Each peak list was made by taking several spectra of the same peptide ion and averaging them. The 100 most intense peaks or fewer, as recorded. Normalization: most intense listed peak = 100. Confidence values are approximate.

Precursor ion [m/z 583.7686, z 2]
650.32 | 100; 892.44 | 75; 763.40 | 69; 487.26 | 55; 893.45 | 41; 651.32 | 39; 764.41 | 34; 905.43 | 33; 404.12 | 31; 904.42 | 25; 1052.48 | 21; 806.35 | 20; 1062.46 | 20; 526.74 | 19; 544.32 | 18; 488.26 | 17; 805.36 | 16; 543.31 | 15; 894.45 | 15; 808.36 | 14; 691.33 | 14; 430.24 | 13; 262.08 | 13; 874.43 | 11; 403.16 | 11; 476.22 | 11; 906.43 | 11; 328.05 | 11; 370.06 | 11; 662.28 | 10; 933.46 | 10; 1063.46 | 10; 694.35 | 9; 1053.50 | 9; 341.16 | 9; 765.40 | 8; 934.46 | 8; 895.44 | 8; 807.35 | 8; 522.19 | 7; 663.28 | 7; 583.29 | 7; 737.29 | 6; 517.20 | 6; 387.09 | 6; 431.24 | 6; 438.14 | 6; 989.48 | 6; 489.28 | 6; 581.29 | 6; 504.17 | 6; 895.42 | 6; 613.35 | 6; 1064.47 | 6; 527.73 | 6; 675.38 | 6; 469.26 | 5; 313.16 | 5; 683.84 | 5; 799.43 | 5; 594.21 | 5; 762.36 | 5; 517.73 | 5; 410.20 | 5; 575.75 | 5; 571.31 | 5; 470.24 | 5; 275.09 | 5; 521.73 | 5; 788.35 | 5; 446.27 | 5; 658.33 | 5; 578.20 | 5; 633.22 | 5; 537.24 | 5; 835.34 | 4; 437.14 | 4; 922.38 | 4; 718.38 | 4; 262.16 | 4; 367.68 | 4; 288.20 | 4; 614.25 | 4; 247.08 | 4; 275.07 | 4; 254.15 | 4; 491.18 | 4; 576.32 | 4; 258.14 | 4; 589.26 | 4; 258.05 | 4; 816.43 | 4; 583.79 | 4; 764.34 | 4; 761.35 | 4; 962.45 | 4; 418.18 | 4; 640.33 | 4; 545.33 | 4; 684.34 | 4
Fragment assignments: a2 = 247.08, b2-NH3 = 258.05, b2 = 275.09, int(GPW) = 341.16, b3-NH3 = 387.09, int(C[+57.0215]EI) = 403.16, b3 = 404.12, y3 = 430.24, y3 M+1 = 431.24, y4-H2O = 469.26, y4-NH3 = 470.24, y4 = 487.26, y4 M+1 = 488.26, b4 = 517.20, y8-H2O^2 = 517.73, y8^2 = 526.74, y5 = 650.32, y5 M+1 = 651.32, b6 = 737.29, y6 = 763.40, y6 M+1 = 764.41, y6 M+2 = 765.40, y7-H2O = 874.43, y7 = 892.44, y7 M+1 = 893.45, y7 M+2 = 894.45, y7 M+3 = 895.44, y8 = 1052.48, y8 M+1 = 1053.50
Suggested sequence: NC[+57.0215]EIYGPWK (prob. 0.99)
Modifications: carbamidomethylation on C2; Matched intensity: 54%; Bond coverage: 6 of 8; Order not shown by the fragments: P7-K9

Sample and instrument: Sample organism: Zea mays. Fragmentation was carried out by CID.